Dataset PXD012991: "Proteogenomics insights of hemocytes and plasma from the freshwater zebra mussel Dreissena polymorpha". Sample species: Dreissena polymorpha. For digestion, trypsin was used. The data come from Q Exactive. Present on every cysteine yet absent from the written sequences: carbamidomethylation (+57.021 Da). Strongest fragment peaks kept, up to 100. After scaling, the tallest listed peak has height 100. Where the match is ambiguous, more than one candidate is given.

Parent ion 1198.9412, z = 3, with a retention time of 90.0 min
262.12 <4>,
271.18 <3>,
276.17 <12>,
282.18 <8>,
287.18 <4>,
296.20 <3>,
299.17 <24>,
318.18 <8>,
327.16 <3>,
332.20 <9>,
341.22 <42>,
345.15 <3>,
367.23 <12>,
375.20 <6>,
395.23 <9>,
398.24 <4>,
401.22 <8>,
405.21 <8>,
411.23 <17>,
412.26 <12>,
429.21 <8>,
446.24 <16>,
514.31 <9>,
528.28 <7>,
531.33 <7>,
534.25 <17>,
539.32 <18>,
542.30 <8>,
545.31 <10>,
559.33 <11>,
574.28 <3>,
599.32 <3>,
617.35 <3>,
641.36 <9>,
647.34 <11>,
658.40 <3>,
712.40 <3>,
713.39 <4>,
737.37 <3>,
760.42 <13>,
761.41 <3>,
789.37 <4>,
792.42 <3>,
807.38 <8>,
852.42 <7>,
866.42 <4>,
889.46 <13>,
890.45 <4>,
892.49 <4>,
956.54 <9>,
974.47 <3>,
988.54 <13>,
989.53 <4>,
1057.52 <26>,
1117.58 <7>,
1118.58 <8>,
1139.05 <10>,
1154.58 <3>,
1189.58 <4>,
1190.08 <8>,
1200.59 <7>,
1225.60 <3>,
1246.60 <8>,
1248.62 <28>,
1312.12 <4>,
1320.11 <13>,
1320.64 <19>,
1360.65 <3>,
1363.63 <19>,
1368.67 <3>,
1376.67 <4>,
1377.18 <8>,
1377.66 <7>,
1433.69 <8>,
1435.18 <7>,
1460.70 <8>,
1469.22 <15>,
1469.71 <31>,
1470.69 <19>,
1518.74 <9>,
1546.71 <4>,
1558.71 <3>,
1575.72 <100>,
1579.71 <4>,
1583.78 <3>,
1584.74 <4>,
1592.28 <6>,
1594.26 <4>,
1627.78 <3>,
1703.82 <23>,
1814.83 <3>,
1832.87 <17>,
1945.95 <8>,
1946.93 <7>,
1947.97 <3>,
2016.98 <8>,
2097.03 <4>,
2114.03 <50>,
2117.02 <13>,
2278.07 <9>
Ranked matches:
1) LNLAFVANLFNTYPALEKPDDMEVELIEETR [99%]
Formula: C162H252N38O52S | Calculated monoisotopic mass: 3593.7964 Da | Neutral mass: 3593.802 Da | Stretches of unproven order: L1-L3, P19-D20, T30-R31
Peak annotations: 262.12 [int. FN], 276.17 [y_2], 282.18 [int. PAL], 299.17 [int. NLA], 318.18 [int. AFV], 332.20 [int. LAF], 341.22 [b_3], 375.20 [int. NLF], 395.23 [b_4-NH3], 398.24 [int. VANL], 405.21 [y_3], 411.23 [int. PALE], 412.26 [b_4], 446.24 [int. NLAF], 531.33 [a_5], 534.25 [y_4], 539.32 [int. PALEK], 542.30 [b_5-NH3], 559.33 [b_5], 641.36 [b_6-NH3], 647.34 [y_5], 658.40 [b_6], 712.40 [b_7-NH3], 760.42 [y_6], 852.42 [y_14²⁺], 889.46 [y_7], 956.54 [b_9], 988.54 [y_8], 1057.52 [y_18²⁺], 1117.58 [y_9], 1118.58 [y_9+i], 1139.05 [y_19²⁺], 1189.58 [y_20²⁺], 1190.08 [y_20²⁺+i], 1246.60 [y_21²⁺], 1248.62 [y_10], 1320.11 [y_22²⁺], 1363.63 [y_11], 1376.67 [y_23²⁺], 1377.18 [y_23²⁺+i], 1433.69 [y_24²⁺], 1460.70 [y_25-NH3²⁺], 1469.22 [y_25²⁺], 1469.71 [y_25²⁺+i], 1518.74 [y_26²⁺], 1558.71 [y_13-NH3], 1575.72 [y_13], 1583.78 [y_27-NH3²⁺], 1592.28 [y_27²⁺], 1627.78 [y_28²⁺], 1703.82 [y_14], 1814.83 [y_15-H2O], 1832.87 [y_15], 1945.95 [y_16], 2016.98 [y_17], 2097.03 [y_18-NH3], 2114.03 [y_18]